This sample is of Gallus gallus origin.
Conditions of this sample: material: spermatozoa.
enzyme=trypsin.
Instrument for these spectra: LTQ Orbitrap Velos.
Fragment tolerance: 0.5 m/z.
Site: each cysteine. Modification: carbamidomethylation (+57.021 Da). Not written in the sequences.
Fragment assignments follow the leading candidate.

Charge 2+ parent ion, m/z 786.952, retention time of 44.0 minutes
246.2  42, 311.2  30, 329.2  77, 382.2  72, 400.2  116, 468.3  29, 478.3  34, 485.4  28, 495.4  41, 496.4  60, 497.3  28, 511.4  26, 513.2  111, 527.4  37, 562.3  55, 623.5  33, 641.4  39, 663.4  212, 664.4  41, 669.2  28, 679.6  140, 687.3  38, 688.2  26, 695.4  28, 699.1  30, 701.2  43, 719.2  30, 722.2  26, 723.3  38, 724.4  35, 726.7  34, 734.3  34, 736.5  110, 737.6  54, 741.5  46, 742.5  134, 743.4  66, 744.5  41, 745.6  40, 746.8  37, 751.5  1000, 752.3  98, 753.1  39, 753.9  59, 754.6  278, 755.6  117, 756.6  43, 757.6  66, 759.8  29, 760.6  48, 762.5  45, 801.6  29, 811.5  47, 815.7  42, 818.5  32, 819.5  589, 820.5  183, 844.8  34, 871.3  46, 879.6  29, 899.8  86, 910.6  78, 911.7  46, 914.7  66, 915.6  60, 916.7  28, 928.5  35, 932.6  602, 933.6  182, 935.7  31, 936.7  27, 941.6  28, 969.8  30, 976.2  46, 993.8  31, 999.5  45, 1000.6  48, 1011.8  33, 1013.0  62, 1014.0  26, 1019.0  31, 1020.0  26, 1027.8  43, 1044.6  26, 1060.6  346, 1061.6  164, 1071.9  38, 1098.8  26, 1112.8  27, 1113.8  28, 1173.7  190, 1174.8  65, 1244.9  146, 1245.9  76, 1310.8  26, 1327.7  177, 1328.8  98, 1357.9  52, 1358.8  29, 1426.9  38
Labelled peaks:
246.2  y2 +VK
562.3  y5 +SND
663.4  y6 +T
762.5  y7 +V
819.5  y8 +G
932.6  y9 +L
1060.6  y10 +K
1173.7  y11 +L
1244.9  y12 +A
1357.9  y13 +I
679.6  y13(2+)
329.2  b3 +SQI
400.2  b4 +A
513.2  b5 +L
641.4  b6 +K
754.6  b7 +L
811.5  b8 +G
910.6  b9 +V
1011.8  b10 +T
1098.8  b11 +S
1327.7  b13 +ND
1426.9  b14 +V
311.2  b3-18
382.2  b4-18
495.4  b5-18
496.4  b5-17
623.5  b6-18
736.5  b7-18
1310.8  b13-17
485.4  a5
664.4  y6+i
755.6  b7+i
820.5  y8+i
911.7  b9+i
933.6  y9+i
1061.6  y10+i
1174.8  y11+i
1245.9  y12+i
1328.8  b13+i
1358.8  y13+i
Peptide: SQIALKLGVTSNDVK 99%
Modifications: none
Elemental formula: C68H121N19O23
Backbone bonds with an ion: 12 of 14
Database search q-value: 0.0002
Protein: Malate dehydrogenase, cytoplasmic (MDH1, Q5ZME2)
Residues: 165-179
Residues the ladder does not order: S1-Q2, N12-D13